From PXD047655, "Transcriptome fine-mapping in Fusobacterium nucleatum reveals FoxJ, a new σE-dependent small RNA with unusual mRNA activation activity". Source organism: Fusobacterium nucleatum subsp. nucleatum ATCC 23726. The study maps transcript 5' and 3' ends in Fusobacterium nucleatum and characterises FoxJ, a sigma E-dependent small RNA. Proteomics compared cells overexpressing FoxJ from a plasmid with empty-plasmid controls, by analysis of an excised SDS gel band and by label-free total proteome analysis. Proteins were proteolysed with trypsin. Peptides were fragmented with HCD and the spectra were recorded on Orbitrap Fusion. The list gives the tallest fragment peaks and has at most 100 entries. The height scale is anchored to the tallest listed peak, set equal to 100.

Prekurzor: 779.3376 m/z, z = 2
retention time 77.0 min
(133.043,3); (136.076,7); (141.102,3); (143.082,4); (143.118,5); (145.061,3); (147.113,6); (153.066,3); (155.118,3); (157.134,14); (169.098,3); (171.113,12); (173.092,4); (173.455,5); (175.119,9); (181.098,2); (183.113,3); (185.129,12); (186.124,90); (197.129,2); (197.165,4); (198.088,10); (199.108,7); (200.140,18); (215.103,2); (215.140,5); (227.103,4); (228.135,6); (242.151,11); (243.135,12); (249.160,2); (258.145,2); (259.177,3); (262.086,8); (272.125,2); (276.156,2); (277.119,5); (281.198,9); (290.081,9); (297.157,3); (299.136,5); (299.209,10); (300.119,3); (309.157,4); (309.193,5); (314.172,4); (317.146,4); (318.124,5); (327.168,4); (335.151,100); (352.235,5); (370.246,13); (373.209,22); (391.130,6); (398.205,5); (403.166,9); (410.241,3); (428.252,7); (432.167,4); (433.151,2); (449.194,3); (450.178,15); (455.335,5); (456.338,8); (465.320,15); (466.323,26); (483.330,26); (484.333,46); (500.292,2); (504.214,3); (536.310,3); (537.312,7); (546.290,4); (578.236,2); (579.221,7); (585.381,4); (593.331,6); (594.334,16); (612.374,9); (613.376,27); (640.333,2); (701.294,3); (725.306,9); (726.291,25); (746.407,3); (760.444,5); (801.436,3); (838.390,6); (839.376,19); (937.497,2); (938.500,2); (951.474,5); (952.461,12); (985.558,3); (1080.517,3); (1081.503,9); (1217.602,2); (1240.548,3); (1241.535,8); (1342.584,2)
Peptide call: GSATC[Carbamidomethyl]ELIFEN[Deamidated]C[Carbamidomethyl]R
Chance of being right: 99%
Calculated monoisotopic mass: 1556.6599 Da
Error: +0.5 ppm
Intensity explained: 29%
Backbone bonds with an ion: 11 of 12
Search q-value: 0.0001
From protein: Acyl-CoA dehydrogenase, C-terminal domain protein (bcd2, D5RDU9)
Residues: 208-220
Species: Fusobacterium nucleatum
Order taken from the database: G1-S2
Peak labels:
immonium C(cam): 133.043
b2: 145.061
y1: 175.119
b3-H2O: 198.088
b4-H2O: 299.136
b4: 317.146
y2-NH3: 318.124
y2: 335.151
TC[Carbamidomethyl]E internal: 391.130
C[Carbamidomethyl]EL internal: 403.166
y3-H2O: 432.167
y3-NH3: 433.151
y3: 450.178
TC[Carbamidomethyl]EL internal: 504.214
y4: 579.221
b7-H2O: 701.294
y5: 726.291
y6: 839.376
y7: 952.461
y8: 1081.503
y9: 1241.535
y10: 1342.584